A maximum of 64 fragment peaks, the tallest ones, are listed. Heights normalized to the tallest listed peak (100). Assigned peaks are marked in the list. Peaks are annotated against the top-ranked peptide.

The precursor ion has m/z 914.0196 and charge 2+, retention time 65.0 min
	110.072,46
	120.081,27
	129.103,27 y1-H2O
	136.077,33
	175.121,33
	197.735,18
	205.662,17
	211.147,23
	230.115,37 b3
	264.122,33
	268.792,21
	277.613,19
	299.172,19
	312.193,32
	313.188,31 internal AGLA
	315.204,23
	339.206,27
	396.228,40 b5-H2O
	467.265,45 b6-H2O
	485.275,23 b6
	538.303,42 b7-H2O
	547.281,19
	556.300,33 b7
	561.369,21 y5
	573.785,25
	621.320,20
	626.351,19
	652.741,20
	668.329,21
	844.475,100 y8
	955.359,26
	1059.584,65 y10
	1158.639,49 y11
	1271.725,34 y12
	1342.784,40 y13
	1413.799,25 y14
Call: TAGLAAAIVSQPADTLLSK, probability 90%
Mods: none; Elemental formula: C80H139N21O27; Backbone bonds with an ion: 8 of 18; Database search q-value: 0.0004; Organism: Saccharomyces cerevisiae; Observed mass: 1826.025 Da; Termini: one end was not made by the enzyme

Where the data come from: Organism of origin: Saccharomyces cerevisiae. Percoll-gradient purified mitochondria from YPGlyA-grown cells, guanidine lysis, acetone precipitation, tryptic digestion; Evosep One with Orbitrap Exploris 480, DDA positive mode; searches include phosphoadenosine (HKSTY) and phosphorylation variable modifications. The sample: material: mitochondria; genotype: wild type; method: Orbitrap Exploris 480, DDA positive mode. The digest was prepared with trypsin. Fragmented by HCD.